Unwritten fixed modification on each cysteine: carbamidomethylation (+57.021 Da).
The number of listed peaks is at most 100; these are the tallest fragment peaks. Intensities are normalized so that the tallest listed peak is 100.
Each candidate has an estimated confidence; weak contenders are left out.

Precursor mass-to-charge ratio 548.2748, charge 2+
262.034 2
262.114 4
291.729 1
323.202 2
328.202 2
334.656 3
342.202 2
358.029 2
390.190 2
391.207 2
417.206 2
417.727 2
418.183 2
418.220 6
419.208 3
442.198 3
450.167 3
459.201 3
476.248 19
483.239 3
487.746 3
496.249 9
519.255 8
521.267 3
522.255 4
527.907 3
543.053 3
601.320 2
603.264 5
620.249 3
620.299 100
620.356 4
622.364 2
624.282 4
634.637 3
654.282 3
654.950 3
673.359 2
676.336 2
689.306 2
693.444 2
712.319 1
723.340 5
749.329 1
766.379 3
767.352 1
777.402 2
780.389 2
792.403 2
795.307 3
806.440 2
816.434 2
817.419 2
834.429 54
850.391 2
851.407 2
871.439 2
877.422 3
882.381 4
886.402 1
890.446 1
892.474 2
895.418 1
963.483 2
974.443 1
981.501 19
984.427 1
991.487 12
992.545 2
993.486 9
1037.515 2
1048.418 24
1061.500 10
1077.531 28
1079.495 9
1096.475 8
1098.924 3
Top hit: NFK(hib)TTNER
Confidence: very likely, 90%
Chemical formula: C46H74N14O17
Calculated monoisotopic mass: 1094.5356 Da
Share of listed intensity explained: 47%
Backbone bonds with an ion: 5 of 7
Protein's organism: Mus musculus
Residues the ladder does not order: T5-N6, E7-R8
Ion assignments: 620.299 = y5, 834.429 = y6, 476.248 = b3, 981.501 = y7, 519.255 = y4, 603.264 = y5-NH3, 262.114 = b2, 817.419 = y6-NH3, 816.434 = y6-H2O, 417.727 = y6(2+), 792.403 = b6, 963.483 = y7-H2O

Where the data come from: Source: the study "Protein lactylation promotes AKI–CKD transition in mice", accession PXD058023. Sample organism: Mus musculus. The sample: material: kidney. The proteins had been digested by trypsin. Instrument used: timsTOF Pro. Charge deconvolution was applied to those fragments whose charge was readable.